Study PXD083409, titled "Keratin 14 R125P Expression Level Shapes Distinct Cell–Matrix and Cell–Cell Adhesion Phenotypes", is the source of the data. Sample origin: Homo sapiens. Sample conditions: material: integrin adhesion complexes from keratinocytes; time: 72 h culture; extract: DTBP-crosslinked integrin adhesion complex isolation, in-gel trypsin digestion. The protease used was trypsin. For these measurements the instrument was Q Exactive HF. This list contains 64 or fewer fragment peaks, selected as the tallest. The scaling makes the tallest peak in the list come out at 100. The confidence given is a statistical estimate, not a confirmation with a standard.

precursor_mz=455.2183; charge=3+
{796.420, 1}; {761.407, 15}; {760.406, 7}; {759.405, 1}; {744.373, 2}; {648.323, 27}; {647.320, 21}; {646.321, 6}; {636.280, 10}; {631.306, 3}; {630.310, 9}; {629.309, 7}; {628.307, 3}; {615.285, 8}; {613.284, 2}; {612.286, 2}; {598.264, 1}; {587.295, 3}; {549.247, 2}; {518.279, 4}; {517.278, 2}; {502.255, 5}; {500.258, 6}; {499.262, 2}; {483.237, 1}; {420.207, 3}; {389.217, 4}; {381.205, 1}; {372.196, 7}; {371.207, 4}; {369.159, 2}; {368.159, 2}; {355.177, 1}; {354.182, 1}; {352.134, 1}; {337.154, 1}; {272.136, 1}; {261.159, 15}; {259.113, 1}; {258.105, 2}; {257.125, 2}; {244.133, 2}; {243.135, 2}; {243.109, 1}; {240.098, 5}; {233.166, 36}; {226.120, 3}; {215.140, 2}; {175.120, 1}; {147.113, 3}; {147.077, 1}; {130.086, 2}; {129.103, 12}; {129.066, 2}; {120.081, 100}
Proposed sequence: NTRNEISEMNR
Probability: 90%
Runners-up: none
Modified residues: none
Molecular formula: C52H90N20O21S
Calculated monoisotopic mass: 1362.6310 Da
Error: +1.5 ppm
Matched intensity: 10%
Cleavages seen: 6 of 10
Protein: Keratin, type II cytoskeletal 7 (KRT7, P08729)
Residues: 303-313
Protein's organism: Homo sapiens
Stretches of unproven order: N1-R3, N4-E5, M9-N10
Peak annotations:
  175.120 y1+
  272.136 y2-NH3+
  355.177 b3-NH3+
  372.196 b3+
  420.207 y3+
  549.247 y4+
  587.295 a5+
  598.264 b5-NH3+
  615.285 b5+
  636.280 y5+